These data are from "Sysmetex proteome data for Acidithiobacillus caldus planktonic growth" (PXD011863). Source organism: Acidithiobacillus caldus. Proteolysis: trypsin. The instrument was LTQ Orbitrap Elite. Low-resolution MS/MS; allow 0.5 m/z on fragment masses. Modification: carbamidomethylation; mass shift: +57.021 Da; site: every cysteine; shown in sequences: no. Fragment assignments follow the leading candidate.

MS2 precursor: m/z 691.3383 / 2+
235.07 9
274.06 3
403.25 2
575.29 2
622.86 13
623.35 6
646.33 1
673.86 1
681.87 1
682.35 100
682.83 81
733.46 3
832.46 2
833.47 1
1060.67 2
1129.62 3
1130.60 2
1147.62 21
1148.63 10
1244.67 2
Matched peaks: 235.07 b(2); 274.06 y(2); 403.25 y(3); 575.29 y(5); 622.86 y(12) 2+; 646.33 y(6); 682.35 p-H2O 2+; 733.46 y(7); 832.46 y(8); 833.47 y(8) M+1; 1060.67 y(10); 1129.62 y(11)-H2O; 1147.62 y(11); 1148.63 y(11) M+1; 1244.67 y(12)
Candidates, best first:
1. HPSEVVSAGDEVR: near certain, 99%
Formula: C57H92N18O22 | Theoretical neutral mass: 1380.6634 Da | Error: -0.9 ppm | Intensity explained: 65% | Cleavages seen: 9 of 12 | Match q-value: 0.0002 | Species: Acidithiobacillus caldus | Neutral mass: 1380.662 Da